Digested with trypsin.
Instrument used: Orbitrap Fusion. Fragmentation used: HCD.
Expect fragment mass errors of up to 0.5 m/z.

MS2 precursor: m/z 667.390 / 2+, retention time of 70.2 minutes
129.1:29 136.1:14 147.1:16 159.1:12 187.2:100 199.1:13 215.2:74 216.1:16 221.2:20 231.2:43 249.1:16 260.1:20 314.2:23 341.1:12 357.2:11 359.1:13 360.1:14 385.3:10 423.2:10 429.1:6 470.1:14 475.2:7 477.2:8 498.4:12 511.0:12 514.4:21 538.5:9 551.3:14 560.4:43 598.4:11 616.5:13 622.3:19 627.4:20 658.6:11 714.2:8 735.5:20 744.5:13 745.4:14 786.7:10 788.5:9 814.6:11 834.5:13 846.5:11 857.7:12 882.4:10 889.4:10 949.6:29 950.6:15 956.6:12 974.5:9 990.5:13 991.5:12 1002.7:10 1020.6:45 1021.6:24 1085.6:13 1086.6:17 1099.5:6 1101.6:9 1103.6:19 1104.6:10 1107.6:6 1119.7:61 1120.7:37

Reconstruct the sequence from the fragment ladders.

The precursor has m/z 667.390 and charge 2+, which gives a neutral mass of 1332.765 Da.

With water plus a proton (19.018) as the starting point, the y ladder from the C-terminus reads:
y1 147.1: +128.1 = K/Q
y3 423.2: +276.1 = a gap that could be E + F, or E + M(+15.99), or L/I + Y
y4 551.3: +128.1 = K/Q
y5 622.3: +71.0 = A
y6 735.5: +113.2 = L/I
y7 834.5: +99.0 = V
y8 949.6: +115.1 = D
y9 1020.6: +71.0 = A
y10 1119.7: +99.1 = V
Spacing between the final y ion and MH+: 214.1 = a gap that could be D + V, or L/I + T

b series | from N-terminus | start H+ (1.007):
b2 215.2: +214.2 = a gap that could be D + V, or L/I + T
b3 314.2: +99.0 = V
b4 385.3: +71.1 = A

Sequence with mass gaps: <214.2>VADVLA(K/Q)<276.1>(K/Q). L stands for leucine or isoleucine, which have the same mass.

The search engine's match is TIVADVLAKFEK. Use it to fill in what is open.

The gap of 214.2 is TI, calculated 214.132.
The gap of 276.1 is FE, calculated 276.111.
Whole peptide: calculated 1332.765 Da, measured 1332.765.

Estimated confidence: secure
Assignments: {"y1": 147.1, "y3": 423.2, "y4": 551.3, "y5": 622.3, "y6": 735.5, "y7": 834.5, "y8": 949.6, "y8(2+)": 475.2, "y9": 1020.6, "y9(2+)": 511.0, "y10": 1119.7, "y10(2+)": 560.4, "b2": 215.2, "b3": 314.2, "b4": 385.3, "y1-18": 129.1, "y10-18": 1101.6, "a2": 187.2, "p-18(2+)": 658.6, "y8 M+1": 950.6, "y9 M+1": 1021.6, "y10 M+1": 1120.7}